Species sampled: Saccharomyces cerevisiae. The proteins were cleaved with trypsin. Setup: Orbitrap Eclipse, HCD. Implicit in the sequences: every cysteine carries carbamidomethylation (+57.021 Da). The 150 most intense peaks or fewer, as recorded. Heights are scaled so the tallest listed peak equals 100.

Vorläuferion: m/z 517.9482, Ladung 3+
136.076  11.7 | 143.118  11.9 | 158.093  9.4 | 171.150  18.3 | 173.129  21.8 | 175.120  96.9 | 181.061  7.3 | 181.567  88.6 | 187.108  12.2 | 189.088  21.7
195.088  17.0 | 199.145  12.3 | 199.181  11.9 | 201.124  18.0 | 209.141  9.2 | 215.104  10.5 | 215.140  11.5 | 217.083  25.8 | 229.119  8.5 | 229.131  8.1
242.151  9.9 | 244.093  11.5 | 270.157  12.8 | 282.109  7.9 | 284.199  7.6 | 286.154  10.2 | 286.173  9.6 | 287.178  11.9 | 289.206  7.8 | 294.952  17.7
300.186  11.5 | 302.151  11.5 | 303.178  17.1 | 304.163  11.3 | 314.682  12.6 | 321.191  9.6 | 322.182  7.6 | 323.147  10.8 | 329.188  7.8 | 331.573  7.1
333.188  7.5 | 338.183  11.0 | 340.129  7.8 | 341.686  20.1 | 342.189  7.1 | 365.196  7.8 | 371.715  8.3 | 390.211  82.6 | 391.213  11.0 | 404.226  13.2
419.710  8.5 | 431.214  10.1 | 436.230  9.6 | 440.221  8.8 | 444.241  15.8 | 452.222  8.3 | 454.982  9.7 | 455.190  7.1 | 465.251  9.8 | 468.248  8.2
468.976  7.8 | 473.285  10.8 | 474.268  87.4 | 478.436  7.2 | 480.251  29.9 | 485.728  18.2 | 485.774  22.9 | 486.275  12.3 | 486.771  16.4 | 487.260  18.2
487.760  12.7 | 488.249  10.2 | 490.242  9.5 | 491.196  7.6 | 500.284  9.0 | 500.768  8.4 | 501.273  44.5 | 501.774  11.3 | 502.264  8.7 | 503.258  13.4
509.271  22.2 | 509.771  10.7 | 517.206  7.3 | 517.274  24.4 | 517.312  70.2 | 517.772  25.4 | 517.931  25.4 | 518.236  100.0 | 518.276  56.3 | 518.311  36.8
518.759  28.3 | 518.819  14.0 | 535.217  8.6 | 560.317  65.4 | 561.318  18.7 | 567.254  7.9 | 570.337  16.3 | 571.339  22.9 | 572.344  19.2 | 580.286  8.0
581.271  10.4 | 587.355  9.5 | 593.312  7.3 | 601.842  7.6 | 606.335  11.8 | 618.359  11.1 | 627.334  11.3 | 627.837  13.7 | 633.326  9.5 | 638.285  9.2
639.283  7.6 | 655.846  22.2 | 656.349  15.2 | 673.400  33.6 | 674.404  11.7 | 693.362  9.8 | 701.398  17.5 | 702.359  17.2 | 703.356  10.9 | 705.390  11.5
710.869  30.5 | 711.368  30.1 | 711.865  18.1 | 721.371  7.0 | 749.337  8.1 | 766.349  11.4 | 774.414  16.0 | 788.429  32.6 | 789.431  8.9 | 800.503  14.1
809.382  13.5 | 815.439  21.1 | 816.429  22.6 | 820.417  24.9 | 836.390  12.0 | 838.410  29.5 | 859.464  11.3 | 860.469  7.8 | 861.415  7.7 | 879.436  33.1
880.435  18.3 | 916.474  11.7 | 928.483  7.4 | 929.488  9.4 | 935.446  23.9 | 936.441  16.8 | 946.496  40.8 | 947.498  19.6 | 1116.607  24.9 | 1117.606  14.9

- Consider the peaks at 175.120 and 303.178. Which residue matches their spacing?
  It works out to 128.058, which fits glutamine (Q) (residue mass 128.059).

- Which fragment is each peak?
  175.120 [y1 +R]; 303.178 [y2 +Q]; 390.211 [y3 +S]; 560.317 [y4 +K[+42.0106]]; 673.400 [y5 +L]; 788.429 [y6 +D]; 859.464 [y7 +A]; 946.496 [y8 +S]; 1116.607 [y9 +K[+42.0106]]; 627.334 [y10 2+ +H]; 655.846 [y11 2+ +G]; 480.251 [y12 3+ +Q]; 242.151 [b2 +IQ]; 436.230 [b4 +GH]; 606.335 [b5 +K[+42.0106]]; 879.436 [b8 +SAD]; 440.221 [b8 2+]; 158.093 [y1-NH3]; 286.154 [y2-NH3]; 928.483 [y8-H2O]; 710.869 [y12-H2O 2+]; 338.183 [b6-H2O 2+]; 861.415 [b8-H2O]; 431.214 [b8-H2O 2+]; 488.249 [b9-NH3 2+]; 323.147 [internal-QGH]; 365.196 [internal-GHK[+42.0106]]; 143.118 [immonium K(ac)]; 391.213 [y3 13C]; 561.318 [y4 13C]; 627.837 [y10 2+ 13C]; 656.349 [y11 2+ 13C]; 674.404 [y5 13C]; 711.368 [y12-H2O 2+ 13C]; 711.865 [y12-H2O 2+ 13C2]; 789.431 [y6 13C]; 860.469 [y7 13C]; 880.435 [b8 13C]; 947.498 [y8 13C]; 1117.606 [y9 13C]

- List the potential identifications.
  IQGHK[+42.0106]SADLK[+42.0106]SQR
Confidence in the match: probable